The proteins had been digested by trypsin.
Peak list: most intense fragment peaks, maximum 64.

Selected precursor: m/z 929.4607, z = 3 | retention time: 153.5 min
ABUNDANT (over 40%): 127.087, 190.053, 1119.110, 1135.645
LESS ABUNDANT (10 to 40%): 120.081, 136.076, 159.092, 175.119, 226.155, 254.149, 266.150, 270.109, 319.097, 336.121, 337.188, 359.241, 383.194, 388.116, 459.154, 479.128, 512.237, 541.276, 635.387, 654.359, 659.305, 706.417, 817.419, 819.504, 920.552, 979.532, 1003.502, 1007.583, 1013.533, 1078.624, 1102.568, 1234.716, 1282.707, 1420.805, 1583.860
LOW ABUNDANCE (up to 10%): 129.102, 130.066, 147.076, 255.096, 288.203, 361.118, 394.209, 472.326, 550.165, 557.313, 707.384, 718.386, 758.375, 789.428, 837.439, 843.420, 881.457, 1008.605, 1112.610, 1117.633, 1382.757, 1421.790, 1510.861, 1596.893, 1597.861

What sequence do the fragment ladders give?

For precursor m/z 929.4607 and charge 3+: neutral mass 2785.360 Da.

y-ion ladder, read starting at the C-terminus, from H2O plus a proton (19.018):
y1 175.119: +156.101 = R
y2 288.203: +113.084 = L/I
y3 359.241: +71.038 = A
y4 472.326: +113.085 = L/I
y5 635.387: +163.061 = Y
y6 706.417: +71.030 = A
y7 819.504: +113.087 = L/I
y8 920.552: +101.048 = T
y9 1007.583: +87.031 = S
y10 1078.624: +71.041 = A
y11 1135.645: +57.021 = G
y12 1234.716: +99.071 = V
y13 1420.805: +186.089 = W
y14 1583.860: +163.055 = Y
Gap between the last y ion and the whole peptide (MH+): 1202.51 = residues not identified by this step

b ions, from the N-terminus, starting at a proton (1.007):
b1 190.053: +189.046 = M(+15.99) with the terminal +42.01
b2 319.097: +129.044 = E
b3 479.128: +160.031 = C(+57.02)
b4 550.165: +71.037 = A

Joining the ladders at b 550.165 and y 1583.860: 653.35 = residues not identified by this step

Putting the steps together: [Acetyl]-M[Oxidation]EC[Carbamidomethyl]A<653.35>YWVGASTLAYLALR. This is not a full sequence. Each L may be isoleucine.

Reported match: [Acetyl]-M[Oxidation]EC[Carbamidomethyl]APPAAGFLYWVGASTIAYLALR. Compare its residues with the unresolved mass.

653.35: PPAAGFL, 653.354 by calculation
Total: 2785.361 Da calculated, 2785.360 Da from the precursor.

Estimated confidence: 0.99
Fragment annotation:
1135.645,y11
190.053,b1
1119.110,y21^2
1234.716,y12
319.097,b2
1007.583,y9
706.417,y6
159.092,W immonium
120.081,F immonium
337.188,internal-APPA
175.119,y1
136.076,Y immonium
1420.805,y13
1078.624,y10
635.387,y5
1583.860,y14
819.504,y7
541.276,internal-PPAAGF
920.552,y8
266.150,internal-APP
1013.533,y19-NH3^2
479.128,b3
359.241,y3
394.209,internal-PPAAG
550.165,b4
472.326,y4
1117.633,y11-H2O
288.203,y2
361.118,internal-EC[Carbamidomethyl]A
255.096,b2-CH4SO